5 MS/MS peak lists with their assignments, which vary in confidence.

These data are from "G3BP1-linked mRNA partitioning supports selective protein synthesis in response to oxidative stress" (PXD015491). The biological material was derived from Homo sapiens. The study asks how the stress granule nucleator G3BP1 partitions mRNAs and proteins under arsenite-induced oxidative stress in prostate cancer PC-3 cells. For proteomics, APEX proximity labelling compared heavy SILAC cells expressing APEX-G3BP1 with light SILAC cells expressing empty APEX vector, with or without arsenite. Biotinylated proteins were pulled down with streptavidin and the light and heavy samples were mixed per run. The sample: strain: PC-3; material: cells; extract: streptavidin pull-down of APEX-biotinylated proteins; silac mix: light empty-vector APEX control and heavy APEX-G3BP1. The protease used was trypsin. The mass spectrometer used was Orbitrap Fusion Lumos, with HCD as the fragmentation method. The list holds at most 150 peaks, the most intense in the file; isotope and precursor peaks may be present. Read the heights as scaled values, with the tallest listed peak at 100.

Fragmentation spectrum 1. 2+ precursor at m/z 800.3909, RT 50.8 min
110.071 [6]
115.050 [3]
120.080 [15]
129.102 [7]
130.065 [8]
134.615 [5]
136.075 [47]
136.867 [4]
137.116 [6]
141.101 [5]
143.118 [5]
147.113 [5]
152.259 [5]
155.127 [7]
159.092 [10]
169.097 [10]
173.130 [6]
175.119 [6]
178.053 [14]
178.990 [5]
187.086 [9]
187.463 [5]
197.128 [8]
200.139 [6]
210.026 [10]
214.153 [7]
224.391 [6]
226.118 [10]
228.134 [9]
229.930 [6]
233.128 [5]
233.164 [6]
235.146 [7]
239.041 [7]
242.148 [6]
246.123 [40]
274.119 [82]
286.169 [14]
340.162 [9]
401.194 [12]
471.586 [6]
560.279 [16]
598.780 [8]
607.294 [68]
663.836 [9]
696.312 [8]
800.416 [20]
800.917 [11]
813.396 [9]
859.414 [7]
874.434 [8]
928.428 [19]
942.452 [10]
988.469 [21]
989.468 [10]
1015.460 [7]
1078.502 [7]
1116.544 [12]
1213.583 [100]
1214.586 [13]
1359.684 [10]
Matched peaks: y1 +K[+8.0142] = 155.127 | y2 +M = 286.169 | y3 +D = 401.194 | y7 = 874.434 | y8 +N = 988.469 | y10 +PQ = 1213.583 | y10 2+ = 607.294 | y11 2+ +L = 663.836 | b2 +SW = 274.119 | y1-H2O = 137.116 | y10-NH3 2+ = 598.780 | a2 = 246.123 | internal PQ = 226.118 | internal PQN = 340.162 | imm W = 159.092 | y8 isotope = 989.468 | y10 isotope = 1214.586
ID: SWLPQNC[+57.0215]TLVDMK[+8.0142] (99%)
Modified residues: carbamidomethylation on C7 and a heavy SILAC label on K13 | Molecular formula: C63[13C]6H110N16[15N]2O21S2 | Bonds covered: 7 of 12 | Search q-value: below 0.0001 | Protein: Bifunctional phosphoribosylaminoimidazole carboxylase/phosphoribosylaminoimidazole succinocarboxamide synthetase (PAICS, P22234) | Measured neutral mass: 1598.767 Da

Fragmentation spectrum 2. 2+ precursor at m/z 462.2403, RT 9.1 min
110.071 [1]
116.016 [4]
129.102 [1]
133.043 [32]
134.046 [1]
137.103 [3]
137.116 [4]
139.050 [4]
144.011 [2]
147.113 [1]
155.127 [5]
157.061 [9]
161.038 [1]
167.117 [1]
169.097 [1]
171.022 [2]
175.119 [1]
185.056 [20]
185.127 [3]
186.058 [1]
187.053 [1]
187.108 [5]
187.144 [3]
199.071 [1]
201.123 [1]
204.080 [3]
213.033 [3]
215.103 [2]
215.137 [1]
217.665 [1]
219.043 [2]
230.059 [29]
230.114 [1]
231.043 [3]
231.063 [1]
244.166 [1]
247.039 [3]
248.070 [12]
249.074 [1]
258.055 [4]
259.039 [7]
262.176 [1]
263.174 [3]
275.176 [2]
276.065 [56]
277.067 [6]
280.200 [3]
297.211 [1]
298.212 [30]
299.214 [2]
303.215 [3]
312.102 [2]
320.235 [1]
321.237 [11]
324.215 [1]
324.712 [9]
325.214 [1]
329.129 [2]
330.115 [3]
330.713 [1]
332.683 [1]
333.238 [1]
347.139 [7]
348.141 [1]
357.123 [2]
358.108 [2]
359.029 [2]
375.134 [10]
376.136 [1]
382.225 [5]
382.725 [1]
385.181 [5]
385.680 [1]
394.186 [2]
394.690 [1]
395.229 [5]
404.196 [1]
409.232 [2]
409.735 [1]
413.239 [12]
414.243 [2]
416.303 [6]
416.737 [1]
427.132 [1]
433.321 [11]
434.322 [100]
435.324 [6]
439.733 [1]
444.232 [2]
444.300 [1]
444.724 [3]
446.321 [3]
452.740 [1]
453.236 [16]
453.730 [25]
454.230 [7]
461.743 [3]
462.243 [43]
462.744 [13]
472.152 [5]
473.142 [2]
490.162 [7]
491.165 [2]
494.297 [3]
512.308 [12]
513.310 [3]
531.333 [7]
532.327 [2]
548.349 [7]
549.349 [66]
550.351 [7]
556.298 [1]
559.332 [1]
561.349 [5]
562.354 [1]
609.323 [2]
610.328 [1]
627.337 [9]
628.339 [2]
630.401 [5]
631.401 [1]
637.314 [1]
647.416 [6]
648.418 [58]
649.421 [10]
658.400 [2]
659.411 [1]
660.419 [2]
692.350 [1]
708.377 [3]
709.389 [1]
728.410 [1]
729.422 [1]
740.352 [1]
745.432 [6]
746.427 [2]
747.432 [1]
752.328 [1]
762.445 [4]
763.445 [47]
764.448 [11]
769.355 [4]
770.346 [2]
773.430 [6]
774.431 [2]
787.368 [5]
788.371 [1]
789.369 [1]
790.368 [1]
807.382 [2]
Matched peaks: y1 +K[+8.0142] = 155.127 | y2 +R[+10.0083] = 321.237 | y3 +I = 434.322 | y4 +D = 549.349 | y4 2+ = 275.176 | y5 +V = 648.418 | y5 2+ = 324.712 | y6 +D = 763.445 | y6 2+ = 382.225 | b2 +C[+57.0215]D = 276.065 | b3 +V = 375.134 | b4 +D = 490.162 | b6 +IR[+10.0083] = 769.355 | b6 2+ = 385.181 | y1-H2O = 137.116 | y4-H2O = 531.333 | y4-NH3 = 532.327 | y5-H2O = 630.401 | y6-H2O = 745.432 | b2-H2O = 258.055 | b3-H2O = 357.123 | b4-H2O = 472.152 | b6-NH3 = 752.328 | a1 = 133.043 | a2 = 248.070 | a3 = 347.139 | parent-H2O 2+ = 453.236 | parent-NH3 2+ = 453.730 | parent 2+ = 462.243 | internal DV-CO = 187.108 | internal DV = 215.103 | internal IR[+10.0083] = 280.200 | internal DIR[+10.0083] = 395.229 | internal VDIR[+10.0083] = 494.297 | a1 isotope = 134.046 | a2 isotope = 249.074 | b2 isotope = 277.067 | y5 2+ isotope = 325.214 | a3 isotope = 348.141 | b3 isotope = 376.136 | y6 2+ isotope = 382.725 | b6 2+ isotope = 385.680 | y3 isotope = 435.324 | parent-NH3 2+ isotope = 454.230 | parent 2+ isotope = 462.744 | b4 isotope = 491.165 | y4 isotope = 550.351 | y5-H2O isotope = 631.401 | y5 isotope = 649.421 | y6 isotope = 764.448
ID: C[+57.0215]DVDIR[+10.0083]K[+8.0142] (99%)
Modified residues: carbamidomethylation on C1, a heavy SILAC label on R6 and a heavy SILAC label on K7 | Molecular formula: C24[13C]12H64N6[15N]6O13S | Bonds covered: 6 of 6 | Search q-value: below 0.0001 | Measured neutral mass: 922.466 Da

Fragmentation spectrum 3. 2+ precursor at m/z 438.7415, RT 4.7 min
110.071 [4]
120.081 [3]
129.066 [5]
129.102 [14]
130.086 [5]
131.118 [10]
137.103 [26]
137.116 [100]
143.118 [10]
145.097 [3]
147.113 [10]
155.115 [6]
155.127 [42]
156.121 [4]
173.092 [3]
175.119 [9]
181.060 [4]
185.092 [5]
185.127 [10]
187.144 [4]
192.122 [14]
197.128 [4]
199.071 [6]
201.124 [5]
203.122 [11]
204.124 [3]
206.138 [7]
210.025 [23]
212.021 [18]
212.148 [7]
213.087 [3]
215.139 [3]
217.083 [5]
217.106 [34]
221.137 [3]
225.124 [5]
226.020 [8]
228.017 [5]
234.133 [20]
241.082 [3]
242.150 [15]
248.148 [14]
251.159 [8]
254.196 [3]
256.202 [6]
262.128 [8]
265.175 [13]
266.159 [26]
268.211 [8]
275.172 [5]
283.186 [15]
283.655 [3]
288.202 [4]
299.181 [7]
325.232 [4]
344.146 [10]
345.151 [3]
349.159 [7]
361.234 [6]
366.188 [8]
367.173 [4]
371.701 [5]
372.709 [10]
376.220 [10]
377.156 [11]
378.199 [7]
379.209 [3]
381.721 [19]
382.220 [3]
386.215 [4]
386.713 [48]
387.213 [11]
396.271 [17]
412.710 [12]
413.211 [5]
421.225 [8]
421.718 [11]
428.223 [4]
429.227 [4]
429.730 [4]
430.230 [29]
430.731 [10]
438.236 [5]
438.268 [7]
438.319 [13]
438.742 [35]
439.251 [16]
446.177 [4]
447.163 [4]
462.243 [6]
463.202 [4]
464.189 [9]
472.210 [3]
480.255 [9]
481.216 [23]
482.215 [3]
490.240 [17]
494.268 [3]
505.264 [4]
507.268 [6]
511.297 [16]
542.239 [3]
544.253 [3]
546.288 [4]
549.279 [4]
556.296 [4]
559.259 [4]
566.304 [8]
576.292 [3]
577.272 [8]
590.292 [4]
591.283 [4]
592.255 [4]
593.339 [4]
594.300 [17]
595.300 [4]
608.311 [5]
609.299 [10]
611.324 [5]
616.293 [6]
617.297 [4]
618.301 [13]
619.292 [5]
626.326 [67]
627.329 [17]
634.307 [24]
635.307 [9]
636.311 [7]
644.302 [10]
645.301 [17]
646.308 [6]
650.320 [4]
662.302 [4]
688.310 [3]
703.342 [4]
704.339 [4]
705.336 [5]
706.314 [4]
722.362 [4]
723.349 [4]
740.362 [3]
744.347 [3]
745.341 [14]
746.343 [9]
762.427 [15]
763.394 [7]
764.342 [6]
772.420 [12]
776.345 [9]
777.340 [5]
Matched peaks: nothing assigned
ID: none found
Measured neutral mass: 875.468 Da

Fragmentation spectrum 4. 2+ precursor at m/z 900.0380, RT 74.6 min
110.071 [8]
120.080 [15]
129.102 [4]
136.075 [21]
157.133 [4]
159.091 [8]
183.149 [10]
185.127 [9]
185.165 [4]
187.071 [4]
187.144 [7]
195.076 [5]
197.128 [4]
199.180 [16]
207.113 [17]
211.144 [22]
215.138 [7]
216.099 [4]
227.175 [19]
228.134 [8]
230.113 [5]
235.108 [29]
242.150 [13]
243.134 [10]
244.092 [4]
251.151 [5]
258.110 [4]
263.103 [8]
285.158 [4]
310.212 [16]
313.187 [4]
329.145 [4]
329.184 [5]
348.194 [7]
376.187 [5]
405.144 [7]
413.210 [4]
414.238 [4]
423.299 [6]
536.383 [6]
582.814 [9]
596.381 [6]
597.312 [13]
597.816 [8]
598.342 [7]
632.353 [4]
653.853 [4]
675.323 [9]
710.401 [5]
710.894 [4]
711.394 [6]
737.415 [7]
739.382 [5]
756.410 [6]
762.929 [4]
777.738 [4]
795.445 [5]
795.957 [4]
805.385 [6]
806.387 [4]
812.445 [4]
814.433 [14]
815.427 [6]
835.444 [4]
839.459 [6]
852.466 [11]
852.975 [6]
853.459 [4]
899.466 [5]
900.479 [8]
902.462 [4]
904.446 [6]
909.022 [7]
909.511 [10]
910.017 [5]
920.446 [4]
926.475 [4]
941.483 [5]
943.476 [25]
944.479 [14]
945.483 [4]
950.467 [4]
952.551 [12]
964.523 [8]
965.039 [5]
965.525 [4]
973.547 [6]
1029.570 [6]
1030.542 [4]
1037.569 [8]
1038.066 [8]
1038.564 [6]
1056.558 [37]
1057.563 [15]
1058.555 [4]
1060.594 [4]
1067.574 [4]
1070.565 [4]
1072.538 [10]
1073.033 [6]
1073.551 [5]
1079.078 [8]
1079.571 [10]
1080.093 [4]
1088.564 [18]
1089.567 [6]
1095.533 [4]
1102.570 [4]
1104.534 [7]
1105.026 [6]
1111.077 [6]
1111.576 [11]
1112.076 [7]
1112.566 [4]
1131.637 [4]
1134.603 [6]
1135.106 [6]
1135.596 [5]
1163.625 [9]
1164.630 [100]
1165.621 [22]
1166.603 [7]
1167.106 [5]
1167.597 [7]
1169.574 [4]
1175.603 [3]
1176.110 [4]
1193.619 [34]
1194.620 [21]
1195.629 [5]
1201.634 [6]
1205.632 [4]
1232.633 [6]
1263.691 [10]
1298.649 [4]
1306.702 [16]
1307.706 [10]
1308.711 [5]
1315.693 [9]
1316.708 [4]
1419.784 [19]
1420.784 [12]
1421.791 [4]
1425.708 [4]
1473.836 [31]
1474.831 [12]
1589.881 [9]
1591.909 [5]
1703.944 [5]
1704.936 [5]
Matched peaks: y1 +R[+10.0083] = 185.127 | y5 = 596.381 | y6 +D = 711.394 | y7 +Q = 839.459 | y8 +L = 952.551 | y9 +D = 1067.574 | y10 +P = 1164.630 | y10 2+ = 582.814 | y11 +V = 1263.691 | y11 2+ = 632.353 | y13 +PL = 1473.836 | y13 2+ = 737.415 | b2 +LL = 227.175 | b4 +VP = 423.299 | b5 +L = 536.383 | a2 = 199.180 | internal LVP = 310.212 | internal AQL = 313.187 | y13 isotope = 1474.831
ID: LLVPLVPDLQDVAQLR[+10.0083] (99%)
Modified residues: a heavy SILAC label on R16 | Molecular formula: C76[13C]6H141N17[15N]4O23 | Bonds covered: 11 of 15 | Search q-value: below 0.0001 | Protein: Extended synaptotagmin-1 (ESYT1, Q9BSJ8) | Measured neutral mass: 1798.061 Da

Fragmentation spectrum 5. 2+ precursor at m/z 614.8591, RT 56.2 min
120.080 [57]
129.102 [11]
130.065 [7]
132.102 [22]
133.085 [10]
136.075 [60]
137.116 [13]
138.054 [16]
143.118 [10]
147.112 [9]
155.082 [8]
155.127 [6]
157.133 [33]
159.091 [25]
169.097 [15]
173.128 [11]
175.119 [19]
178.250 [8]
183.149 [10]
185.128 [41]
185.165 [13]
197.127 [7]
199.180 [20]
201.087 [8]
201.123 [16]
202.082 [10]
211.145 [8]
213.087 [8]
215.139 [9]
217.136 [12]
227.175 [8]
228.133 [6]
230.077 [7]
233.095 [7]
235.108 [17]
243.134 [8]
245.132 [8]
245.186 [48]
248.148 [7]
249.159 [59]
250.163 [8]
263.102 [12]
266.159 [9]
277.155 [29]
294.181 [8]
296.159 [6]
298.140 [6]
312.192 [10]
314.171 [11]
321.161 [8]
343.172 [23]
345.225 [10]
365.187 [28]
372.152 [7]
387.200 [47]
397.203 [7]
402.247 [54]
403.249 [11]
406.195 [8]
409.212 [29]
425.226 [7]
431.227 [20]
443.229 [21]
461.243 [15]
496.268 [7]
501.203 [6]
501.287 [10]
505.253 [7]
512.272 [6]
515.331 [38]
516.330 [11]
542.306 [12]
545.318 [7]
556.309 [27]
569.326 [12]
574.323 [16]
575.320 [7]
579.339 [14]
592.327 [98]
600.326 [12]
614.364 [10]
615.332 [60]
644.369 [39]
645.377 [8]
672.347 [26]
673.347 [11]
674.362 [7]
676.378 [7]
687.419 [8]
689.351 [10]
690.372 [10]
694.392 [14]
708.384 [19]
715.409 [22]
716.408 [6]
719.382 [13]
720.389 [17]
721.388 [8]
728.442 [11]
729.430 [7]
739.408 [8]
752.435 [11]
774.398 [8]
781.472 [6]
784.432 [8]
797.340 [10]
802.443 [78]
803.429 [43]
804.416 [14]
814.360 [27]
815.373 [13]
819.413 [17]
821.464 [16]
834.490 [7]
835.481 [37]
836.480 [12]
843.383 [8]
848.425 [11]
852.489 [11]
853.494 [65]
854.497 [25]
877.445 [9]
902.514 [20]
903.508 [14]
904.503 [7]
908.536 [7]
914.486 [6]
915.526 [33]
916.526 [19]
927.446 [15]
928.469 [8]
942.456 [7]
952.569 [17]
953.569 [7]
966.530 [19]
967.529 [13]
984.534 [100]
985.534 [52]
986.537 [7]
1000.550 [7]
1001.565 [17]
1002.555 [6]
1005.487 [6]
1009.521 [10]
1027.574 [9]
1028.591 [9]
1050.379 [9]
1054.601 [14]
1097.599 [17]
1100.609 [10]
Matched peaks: y1 +L = 132.102 | y2 +L = 245.186 | y6 = 687.419 | y8 +EK[+8.0142] = 952.569 | b2 +YL = 277.155 | b3 +E = 406.195 | b4 +K[+8.0142] = 542.306 | b6 +PI = 752.435 | b7 +T = 853.494 | b8 +M = 984.534 | b9 +L = 1097.599 | y2-H2O = 227.175 | b7-H2O = 835.481 | b8-H2O = 966.530 | a2 = 249.159 | internal PIT-H2O = 294.181 | internal PIT = 312.192 | internal PITM = 443.229 | imm Y = 136.075 | a2 isotope = 250.163 | b7-H2O isotope = 836.480 | b7 isotope = 854.497 | y8 isotope = 953.569 | b8-H2O isotope = 967.529 | b8 isotope = 985.534 | b8 2nd isotope = 986.537
ID: YLEK[+8.0142]PITMLL (99%)
Modified residues: a heavy SILAC label on K4 | Molecular formula: C52[13C]6H97N9[15N]2O15S | Bonds covered: 7 of 9 | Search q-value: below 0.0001 | Protein: Dihydrolipoyllysine-residue acetyltransferase component of pyruvate dehydrogenase complex, mitochondrial (DLAT, P10515) | Measured neutral mass: 1227.704 Da